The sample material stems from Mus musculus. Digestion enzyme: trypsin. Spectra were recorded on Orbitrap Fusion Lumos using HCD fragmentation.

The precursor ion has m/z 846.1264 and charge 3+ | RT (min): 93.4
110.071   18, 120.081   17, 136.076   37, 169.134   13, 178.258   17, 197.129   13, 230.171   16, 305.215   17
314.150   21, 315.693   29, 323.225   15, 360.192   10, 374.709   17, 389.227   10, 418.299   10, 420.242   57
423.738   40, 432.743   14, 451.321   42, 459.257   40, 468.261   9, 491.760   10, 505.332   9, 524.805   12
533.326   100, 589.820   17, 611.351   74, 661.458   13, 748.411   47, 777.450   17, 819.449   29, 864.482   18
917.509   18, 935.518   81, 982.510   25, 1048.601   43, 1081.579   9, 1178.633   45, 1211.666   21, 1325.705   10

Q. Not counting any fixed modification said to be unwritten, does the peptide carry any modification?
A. Yes, the peptide carries a TMTpro tag on the N-terminus, carbamidomethylation on C15 and a TMTpro tag on K16.

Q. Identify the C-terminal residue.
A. K (lysine).

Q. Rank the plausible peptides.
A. [TMTpro]-DIPFSAIYFPVYAHC[Carbamidomethyl]K[TMTpro]
Conf.: 0.99

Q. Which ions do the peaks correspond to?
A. b2 = 533.326, b6 = 935.518, y2 = 611.351, b1 = 420.242, y3 = 748.411, y7 = 1178.633, b7 = 1048.601, y1 = 451.321, Imm-Y = 136.076, y4 = 819.449, y5 = 982.510, b8 = 1211.666, Imm-H = 110.071, b5 = 864.482, b6-H2O = 917.509, y3^2 = 374.709, b4 = 777.450, tag ion = 305.215, Imm-F = 120.081, y7^2 = 589.820, int PV = 197.129, int PV-CO = 169.134, y5^2 = 491.760, y8 = 1325.705, int PVY = 360.192, a2 = 505.332, y6 = 1081.579

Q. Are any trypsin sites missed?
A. No, none.